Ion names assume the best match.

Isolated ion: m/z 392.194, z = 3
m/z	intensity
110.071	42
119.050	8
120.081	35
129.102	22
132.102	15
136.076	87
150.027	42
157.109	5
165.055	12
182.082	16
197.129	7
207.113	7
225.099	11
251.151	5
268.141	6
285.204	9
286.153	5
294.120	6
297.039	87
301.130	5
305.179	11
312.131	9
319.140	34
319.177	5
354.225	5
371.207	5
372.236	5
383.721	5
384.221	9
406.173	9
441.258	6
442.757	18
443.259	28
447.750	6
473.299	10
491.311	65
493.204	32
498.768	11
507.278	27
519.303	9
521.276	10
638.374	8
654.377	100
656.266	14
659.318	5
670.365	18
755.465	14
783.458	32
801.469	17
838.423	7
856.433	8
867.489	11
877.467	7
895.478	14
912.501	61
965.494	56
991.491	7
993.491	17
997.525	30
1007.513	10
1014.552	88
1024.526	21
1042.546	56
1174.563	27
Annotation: 182.082 (y1+ +Y), 319.140 (y2+ +H), 406.173 (y3+ +S), 493.204 (y4+ +S), 656.266 (y5+ +Y), 285.204 (b2+ +RK), 372.236 (b3+ +S), 519.303 (b4+ +F), 856.433 (b7+ +YSS), 993.491 (b8+ +H), 301.130 (y2-H2O+), 354.225 (b3-H2O+), 251.151 (b4-H2O++), 838.423 (b7-H2O+), 491.311 (a4+), 965.494 (a8+), 1174.563 (parent+), 294.120 (SSH-H2O internal), 312.131 (SSH internal), 110.071 (Imm-H), 120.081 (Imm-F), 136.076 (Imm-Y)
Proposed sequence: RKSFYSSHY - almost certain, 99%
Molecular formula: C54H75N15O15
Explained intensity: 36%
Backbone bonds with an ion: 7 of 8
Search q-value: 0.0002
Protein match: Periphilin-1 (PPHLN1, Q8NEY8)
Residues: 108-116
Protein's organism: Homo sapiens
Precursor neutral mass: 1173.560 Da
Residues whose order the peaks leave open: R1-K2

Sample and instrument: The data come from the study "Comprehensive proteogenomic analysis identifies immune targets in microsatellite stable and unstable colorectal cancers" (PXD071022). Sample source (organism): Homo sapiens. Sample details: material: primary tumor tissue (colon); clinical group: colorectal adenocarcinoma; extract: HLA class I peptides (W6/32 immunoprecipitation). No protease digestion was performed before the peptides were measured. Source instrument: Orbitrap Ascend.